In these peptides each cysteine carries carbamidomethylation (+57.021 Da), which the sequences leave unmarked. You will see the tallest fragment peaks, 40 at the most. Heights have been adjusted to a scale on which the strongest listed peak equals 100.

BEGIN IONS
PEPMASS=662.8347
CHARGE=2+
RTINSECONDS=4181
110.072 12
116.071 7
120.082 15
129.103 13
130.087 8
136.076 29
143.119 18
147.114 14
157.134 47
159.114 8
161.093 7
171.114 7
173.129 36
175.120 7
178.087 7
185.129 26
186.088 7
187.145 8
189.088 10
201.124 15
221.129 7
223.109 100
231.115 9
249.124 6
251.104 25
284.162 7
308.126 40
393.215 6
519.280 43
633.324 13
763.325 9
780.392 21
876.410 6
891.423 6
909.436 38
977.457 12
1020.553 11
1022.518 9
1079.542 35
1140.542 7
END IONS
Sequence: AIANTDMANLYK - 0.60
Neutral mass: 1323.655 Da
Peak labels: 157.13 is a2, 136.08 is Y immonium, 185.13 is b2, 147.11 is y1, 129.10 is y1-H2O, 130.09 is y1-NH3, 1140.54 is y10

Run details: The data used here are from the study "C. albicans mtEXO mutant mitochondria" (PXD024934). Sample: Candida albicans. Sample conditions: material: isolated mitochondria; extract: FASP trypsin digest. Protein digestion was performed with trypsin. Measured on LTQ Orbitrap Elite (HCD).